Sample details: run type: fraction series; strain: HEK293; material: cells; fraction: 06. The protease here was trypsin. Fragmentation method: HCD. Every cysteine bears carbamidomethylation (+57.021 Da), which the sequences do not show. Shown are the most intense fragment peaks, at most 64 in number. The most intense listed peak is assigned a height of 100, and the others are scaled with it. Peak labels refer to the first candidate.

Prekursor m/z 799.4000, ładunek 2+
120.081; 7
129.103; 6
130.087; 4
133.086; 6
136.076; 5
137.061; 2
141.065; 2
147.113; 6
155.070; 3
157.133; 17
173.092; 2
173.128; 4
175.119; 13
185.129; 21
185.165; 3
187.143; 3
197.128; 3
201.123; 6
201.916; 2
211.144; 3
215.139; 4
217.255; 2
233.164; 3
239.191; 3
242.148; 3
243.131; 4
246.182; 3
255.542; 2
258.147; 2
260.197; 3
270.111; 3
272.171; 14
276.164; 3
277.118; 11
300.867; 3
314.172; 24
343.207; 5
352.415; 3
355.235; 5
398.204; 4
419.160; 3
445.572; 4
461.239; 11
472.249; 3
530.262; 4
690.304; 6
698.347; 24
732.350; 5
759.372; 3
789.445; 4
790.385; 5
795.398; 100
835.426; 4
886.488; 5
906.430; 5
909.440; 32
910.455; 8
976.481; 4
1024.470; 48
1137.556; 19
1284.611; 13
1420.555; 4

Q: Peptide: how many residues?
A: Peptide length = 14 residues.

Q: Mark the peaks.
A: 120.081 is imm F; 157.133 is a2+; 175.119 is y1+; 185.129 is b2+; 272.171 is y2+; 277.118 is internal-EF; 314.172 is b3+; 343.207 is y3+; 398.204 is y7++; 461.239 is b4+; 472.249 is y4+; 698.347 is y6+; 790.385 is p-H2O++; 795.398 is y7+; 909.440 is y8+; 1024.470 is y9+; 1137.556 is y10+; 1284.611 is y11+

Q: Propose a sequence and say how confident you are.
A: AIEFLN[+0.9840]NPPEEAPR, secure, 98%

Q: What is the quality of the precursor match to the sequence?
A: Computed m/z 799.3965, giving +4.4 ppm error.

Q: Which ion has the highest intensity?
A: Peak m/z 795.398 -> y7+: the last 7 residues (PPEEAPR), charge 1+.

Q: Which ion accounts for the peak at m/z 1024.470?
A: The signal at m/z 1024.470 corresponds to y9+, namely the last 9 residues (NNPPEEAPR), charge 1+.